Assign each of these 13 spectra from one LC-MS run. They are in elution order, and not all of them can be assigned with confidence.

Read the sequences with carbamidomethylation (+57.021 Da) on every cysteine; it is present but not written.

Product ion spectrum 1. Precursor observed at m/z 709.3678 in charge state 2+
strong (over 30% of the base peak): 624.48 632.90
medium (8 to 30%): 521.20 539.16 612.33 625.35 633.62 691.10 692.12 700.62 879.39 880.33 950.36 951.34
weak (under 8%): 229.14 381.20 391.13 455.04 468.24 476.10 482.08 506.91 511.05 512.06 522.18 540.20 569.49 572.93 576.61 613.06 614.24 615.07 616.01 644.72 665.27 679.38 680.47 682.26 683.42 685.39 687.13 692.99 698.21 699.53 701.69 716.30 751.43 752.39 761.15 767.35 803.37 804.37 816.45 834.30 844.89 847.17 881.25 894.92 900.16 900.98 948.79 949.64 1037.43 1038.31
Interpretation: GLPLSAPASTSSSSR, long shot, 35% / something else, likely, 65%
Observed mass: 1416.721 Da
What each peak is: 381.20 b4+, 468.24 b5+, 521.20 b6-H2O+, 522.18 b6-H2O+ isotope, 539.16 b6+, 540.20 b6+ isotope, 624.48 y13++, 700.62 precursor-H2O++, 879.39 y9+, 880.33 y9+ isotope, 950.36 y10+, 1037.43 y11+

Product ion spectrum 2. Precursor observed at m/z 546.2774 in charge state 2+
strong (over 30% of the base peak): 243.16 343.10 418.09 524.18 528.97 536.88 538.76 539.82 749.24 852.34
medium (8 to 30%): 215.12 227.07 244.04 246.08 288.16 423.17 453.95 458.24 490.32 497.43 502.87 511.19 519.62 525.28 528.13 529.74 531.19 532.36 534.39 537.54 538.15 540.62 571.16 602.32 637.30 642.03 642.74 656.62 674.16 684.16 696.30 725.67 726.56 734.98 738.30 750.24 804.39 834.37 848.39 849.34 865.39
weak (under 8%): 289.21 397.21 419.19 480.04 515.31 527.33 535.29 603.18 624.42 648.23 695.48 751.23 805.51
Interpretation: NEVFAIENR, very likely, 95%
Monoisotopic mass: 1090.5407 Da
Observed mass: 1090.540 Da
Order not fixed by the main ion series: N1-E2, E7-R9
What each peak is: 227.07 b2-NH3+, 244.04 b2+, 343.10 b3+, 418.09 y3+, 419.19 y3+ isotope, 490.32 b4+, 531.19 y4+, 536.88 precursor-H2O++, 602.32 y5+, 603.18 y5+ isotope, 749.24 y6+, 750.24 y6+ isotope, 848.39 y7+

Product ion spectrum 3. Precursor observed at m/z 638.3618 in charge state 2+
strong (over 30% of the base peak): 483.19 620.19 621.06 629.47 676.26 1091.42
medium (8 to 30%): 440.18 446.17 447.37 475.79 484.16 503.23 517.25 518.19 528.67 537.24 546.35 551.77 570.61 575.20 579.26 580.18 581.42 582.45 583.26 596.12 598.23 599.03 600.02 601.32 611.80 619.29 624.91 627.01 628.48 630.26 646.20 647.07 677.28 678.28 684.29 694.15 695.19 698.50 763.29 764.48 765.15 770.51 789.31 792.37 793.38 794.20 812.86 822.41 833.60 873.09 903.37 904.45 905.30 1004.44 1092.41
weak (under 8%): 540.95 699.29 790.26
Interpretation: IASTNITESIVK, very likely, 95%
Monoisotopic mass: 1274.7082 Da
Observed mass: 1274.709 Da
Order not fixed by the main ion series: I1-A2, S9-K12
What each peak is: 446.17 y4+, 546.35 y10++, 575.20 y5+, 629.47 precursor-H2O++, 676.26 y6+, 684.29 b7-NH3+, 789.31 y7+, 903.37 y8+, 1004.44 y9+, 1091.42 y10+, 1092.41 y10+ isotope

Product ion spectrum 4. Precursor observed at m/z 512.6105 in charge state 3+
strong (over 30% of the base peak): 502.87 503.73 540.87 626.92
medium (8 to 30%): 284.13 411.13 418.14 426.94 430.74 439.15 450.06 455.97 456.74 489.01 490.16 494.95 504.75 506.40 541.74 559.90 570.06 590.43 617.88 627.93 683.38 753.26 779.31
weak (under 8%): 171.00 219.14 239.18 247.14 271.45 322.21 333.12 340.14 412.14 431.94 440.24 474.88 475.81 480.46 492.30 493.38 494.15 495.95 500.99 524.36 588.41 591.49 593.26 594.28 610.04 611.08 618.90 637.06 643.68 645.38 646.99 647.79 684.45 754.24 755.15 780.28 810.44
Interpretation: GLLPDTHELAATAAR, likely, 75% / something else, long shot, 25%
Observed mass: 1534.810 Da
What each peak is: 171.00 b2+, 284.13 b3+, 418.14 y4+, 455.97 y13+++, 489.01 y5+ or b9++, 559.90 b11++, 617.88 y12-H2O++, 626.92 y12++, 683.38 y13++

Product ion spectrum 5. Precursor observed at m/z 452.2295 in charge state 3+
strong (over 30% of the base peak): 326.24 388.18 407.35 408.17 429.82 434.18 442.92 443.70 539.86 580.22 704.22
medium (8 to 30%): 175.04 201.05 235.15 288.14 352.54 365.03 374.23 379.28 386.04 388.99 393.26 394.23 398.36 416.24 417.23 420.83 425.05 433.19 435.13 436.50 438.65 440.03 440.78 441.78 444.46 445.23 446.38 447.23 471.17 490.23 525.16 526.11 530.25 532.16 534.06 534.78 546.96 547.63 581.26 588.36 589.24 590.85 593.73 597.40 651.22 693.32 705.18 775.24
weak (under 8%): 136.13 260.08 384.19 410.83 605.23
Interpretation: RFDLGDAEYLR, likely, 80% / something else, long shot, 20%
Observed mass: 1353.667 Da
What each peak is: 136.13 imm. Y, 175.04 y1+, 288.14 y2+, 326.24 y5++, 352.54 b6++, 384.19 y6++, 388.18 b7++, 433.19 y3-H2O+, 434.18 y3-NH3+, 443.70 b8-H2O++, 446.38 precursor-H2O+++, 532.16 b4+, 580.22 y4+, 581.26 y4+ isotope, 589.24 b5+, 590.85 b10++ or y10-H2O++, 651.22 y5+, 704.22 b6+, 705.18 b6+ isotope, 775.24 b7+

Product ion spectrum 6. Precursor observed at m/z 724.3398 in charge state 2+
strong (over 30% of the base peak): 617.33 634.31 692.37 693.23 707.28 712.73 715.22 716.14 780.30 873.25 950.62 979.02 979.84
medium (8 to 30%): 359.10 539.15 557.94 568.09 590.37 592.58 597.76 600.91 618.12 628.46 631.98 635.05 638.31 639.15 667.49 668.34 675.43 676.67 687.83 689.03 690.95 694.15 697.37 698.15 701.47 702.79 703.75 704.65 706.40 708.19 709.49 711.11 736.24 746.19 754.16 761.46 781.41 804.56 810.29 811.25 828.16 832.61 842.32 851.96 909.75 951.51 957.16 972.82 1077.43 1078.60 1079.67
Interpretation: no reliable match
Observed mass: 1446.665 Da

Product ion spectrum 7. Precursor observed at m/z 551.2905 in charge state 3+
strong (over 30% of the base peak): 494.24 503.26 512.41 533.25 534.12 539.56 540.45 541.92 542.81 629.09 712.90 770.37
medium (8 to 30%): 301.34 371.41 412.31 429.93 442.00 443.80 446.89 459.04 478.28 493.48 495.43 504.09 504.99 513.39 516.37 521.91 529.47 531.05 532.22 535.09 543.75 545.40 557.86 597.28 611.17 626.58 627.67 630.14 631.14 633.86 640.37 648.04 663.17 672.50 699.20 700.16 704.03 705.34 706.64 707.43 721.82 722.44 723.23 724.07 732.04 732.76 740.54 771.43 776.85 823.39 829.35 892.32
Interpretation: no confident match
Observed mass: 1650.850 Da

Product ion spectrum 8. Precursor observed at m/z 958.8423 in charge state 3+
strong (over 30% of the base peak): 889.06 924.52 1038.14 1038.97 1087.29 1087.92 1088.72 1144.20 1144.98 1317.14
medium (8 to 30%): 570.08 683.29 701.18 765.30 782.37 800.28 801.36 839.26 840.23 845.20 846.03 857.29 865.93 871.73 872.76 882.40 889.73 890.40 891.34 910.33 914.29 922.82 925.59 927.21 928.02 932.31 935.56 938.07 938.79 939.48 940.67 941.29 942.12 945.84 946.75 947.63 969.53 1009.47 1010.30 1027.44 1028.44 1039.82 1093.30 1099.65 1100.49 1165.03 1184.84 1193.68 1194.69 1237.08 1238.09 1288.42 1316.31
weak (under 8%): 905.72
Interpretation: GWGTSVIVGVAASGEEISTRPFQLVTGR, very likely, 90%
Monoisotopic mass: 2873.5036 Da
Observed mass: 2873.505 Da
Order not fixed by the main ion series: G1-W2, G3-T4, G9-A11, S13-R28
What each peak is: 683.29 b7-H2O+, 782.37 b8-H2O+, 889.06 y16++, 924.52 y17++, 1009.47 y19++ or b11-H2O+, 1027.44 b11+, 1028.44 b11+ isotope, 1038.14 y20++, 1087.92 y21++, 1144.20 y22++, 1193.68 y23++, 1237.08 y24++, 1316.31 y26++

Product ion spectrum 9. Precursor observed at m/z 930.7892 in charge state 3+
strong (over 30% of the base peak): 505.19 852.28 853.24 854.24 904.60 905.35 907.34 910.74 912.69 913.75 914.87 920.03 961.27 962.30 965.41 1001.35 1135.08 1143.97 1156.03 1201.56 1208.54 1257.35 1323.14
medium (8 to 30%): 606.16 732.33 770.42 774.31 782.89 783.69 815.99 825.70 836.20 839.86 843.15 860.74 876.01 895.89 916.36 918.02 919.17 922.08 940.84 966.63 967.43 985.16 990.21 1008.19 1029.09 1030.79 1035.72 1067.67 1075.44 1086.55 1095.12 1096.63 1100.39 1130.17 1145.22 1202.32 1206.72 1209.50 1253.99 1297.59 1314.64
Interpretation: LKDAQNTFAMLTTFNEIDMTNLMK, likely, 80% / something else, long shot, 20%
Observed mass: 2789.346 Da
What each peak is: 505.19 y4+, 606.16 y5+, 782.89 b14-H2O++, 836.20 y14++, 839.86 b15-H2O++, 852.28 y7+, 913.75 b16++, 965.41 y8+, 1143.97 b20++, 1208.54 y10+, 1209.50 y10+ isotope, 1257.35 b22++

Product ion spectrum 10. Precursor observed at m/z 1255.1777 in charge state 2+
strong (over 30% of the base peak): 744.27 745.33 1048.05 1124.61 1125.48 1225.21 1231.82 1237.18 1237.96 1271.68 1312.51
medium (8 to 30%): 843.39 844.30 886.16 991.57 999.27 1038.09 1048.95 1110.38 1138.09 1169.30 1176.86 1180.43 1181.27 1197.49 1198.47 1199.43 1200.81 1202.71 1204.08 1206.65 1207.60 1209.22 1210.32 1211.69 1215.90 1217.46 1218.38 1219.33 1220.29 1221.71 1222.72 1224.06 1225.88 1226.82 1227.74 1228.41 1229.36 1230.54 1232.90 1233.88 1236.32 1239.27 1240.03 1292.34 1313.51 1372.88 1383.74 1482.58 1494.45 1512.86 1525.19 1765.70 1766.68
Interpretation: SFWINYVSSLSTPLAVPLVYPR, toss-up, 60% / something else, toss-up, 40%
Observed mass: 2508.341 Da
What each peak is: 744.27 y6+, 745.33 y6+ isotope, 843.39 y7+, 844.30 y7+ isotope, 1124.61 y10+, 1125.48 y10+ isotope, 1138.09 y20++, 1180.43 b10-NH3+, 1197.49 b10+, 1211.69 y21++, 1312.51 y12+, 1313.51 y12+ isotope, 1482.58 b13+, 1512.86 y14+, 1765.70 b16+, 1766.68 b16+ isotope

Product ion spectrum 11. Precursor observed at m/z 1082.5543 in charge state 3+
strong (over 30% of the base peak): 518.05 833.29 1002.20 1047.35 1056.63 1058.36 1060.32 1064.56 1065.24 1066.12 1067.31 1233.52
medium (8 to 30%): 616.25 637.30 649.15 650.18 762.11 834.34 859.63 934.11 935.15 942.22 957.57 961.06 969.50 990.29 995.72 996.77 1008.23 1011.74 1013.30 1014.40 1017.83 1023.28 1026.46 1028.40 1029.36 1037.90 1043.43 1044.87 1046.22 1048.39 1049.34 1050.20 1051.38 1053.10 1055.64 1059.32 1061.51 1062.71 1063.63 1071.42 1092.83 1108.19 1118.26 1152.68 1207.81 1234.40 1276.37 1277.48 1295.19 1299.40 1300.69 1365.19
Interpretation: TGLISSVGNLAAPVEDWTASGTALTALMDVER, very likely, 90%
Monoisotopic mass: 3244.6286 Da
Observed mass: 3244.641 Da
Order not fixed by the main ion series: T1-L10, A12-S20, G21-T22, D29-R32
What each peak is: 518.05 y4+, 649.15 y5+, 650.18 y5+ isotope, 762.11 y6+, 833.29 y7+, 834.34 y7+ isotope, 934.11 y8+, 935.15 y8+ isotope, 942.22 b10+, 1013.30 b11+, 1014.40 b11+ isotope, 1047.35 y9+, 1048.39 y9+ isotope, 1064.56 b22++, 1118.26 y10+, 1152.68 y22++, 1233.52 b26-H2O++, 1276.37 y12+, 1277.48 y12+ isotope

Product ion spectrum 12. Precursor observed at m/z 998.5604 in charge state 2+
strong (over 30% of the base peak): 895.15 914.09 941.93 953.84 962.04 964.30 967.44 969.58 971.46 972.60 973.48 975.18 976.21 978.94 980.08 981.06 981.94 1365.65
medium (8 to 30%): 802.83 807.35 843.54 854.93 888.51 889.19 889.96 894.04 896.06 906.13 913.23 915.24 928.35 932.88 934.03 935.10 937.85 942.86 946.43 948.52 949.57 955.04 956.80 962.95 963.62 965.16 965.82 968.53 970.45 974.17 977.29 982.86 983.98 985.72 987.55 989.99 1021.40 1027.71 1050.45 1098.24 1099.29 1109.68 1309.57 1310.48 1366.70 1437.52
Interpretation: IGPEYAGPLGILQALADGIK, toss-up, 45% / APAFSRPPSVGEAVARARR as its M+1 isotope, long shot, 25% / something else, long shot, 30%
Different peptides fit this precursor.
Observed mass: 1995.106 Da
What each peak is for the first candidate: 928.35 y9+, 941.93 y19++, 1309.57 b13+, 1310.48 b13+ isotope, 1365.65 y14+, 1366.70 y14+ isotope

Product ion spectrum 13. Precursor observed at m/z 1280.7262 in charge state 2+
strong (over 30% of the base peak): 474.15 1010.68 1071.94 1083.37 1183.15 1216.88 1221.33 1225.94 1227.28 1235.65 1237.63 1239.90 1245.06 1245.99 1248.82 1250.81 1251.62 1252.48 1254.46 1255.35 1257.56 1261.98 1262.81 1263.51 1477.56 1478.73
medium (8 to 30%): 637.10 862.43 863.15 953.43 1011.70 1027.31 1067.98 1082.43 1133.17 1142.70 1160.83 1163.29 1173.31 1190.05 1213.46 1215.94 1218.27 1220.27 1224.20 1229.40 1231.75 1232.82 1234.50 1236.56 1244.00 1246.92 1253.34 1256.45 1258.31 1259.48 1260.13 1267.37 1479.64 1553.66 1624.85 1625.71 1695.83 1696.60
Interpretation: unassigned
Observed mass: 2559.438 Da

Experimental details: The protease used was trypsin. Which fragmentation method? CID. Fragments were measured at unit resolution, so match them within 0.5 m/z.